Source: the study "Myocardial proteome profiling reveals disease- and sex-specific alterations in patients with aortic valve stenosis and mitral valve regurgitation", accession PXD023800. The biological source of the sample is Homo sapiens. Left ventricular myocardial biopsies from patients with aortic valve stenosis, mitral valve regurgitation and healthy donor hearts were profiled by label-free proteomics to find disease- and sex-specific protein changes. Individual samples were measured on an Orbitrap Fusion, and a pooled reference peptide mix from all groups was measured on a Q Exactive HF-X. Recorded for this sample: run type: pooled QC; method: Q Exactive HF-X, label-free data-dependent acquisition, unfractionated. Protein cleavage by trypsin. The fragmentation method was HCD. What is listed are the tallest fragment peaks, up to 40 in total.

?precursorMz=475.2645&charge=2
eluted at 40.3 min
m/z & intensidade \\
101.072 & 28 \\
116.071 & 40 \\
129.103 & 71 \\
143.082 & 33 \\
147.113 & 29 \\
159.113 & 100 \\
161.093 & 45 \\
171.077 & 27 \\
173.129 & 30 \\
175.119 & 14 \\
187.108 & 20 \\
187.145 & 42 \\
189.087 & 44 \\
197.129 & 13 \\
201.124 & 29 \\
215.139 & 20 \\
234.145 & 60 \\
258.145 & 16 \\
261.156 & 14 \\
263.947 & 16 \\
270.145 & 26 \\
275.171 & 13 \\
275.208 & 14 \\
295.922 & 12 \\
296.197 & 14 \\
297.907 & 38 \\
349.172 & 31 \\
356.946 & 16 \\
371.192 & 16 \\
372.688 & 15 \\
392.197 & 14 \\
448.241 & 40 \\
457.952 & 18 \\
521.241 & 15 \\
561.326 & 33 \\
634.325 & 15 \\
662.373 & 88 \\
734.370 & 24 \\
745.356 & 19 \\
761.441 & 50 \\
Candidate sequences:
* STVTIVDSK 0.99
Modifications: none
Theoretical neutral mass: 948.5128 Da
Mass error: +1.8 ppm
Share of listed intensity explained: 58%
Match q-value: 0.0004
Observed mass: 948.514 Da
Order taken from the database: S1-T2
What each peak is: 147.113 is y1, 234.145 is y2, 349.172 is y3, 448.241 is y4, 561.326 is y5, 662.373 is y6, 761.441 is y7, 189.087 is b2, 129.103 is y1-H2O, 171.077 is b2-H2O, 270.145 is b3-H2O, 371.192 is b4-H2O, 161.093 is a2, 173.129 is internal-TV-CO, 187.145 is internal-TI-CO, 197.129 is internal-TI-H2O, 201.124 is internal-TV, 215.139 is internal-TI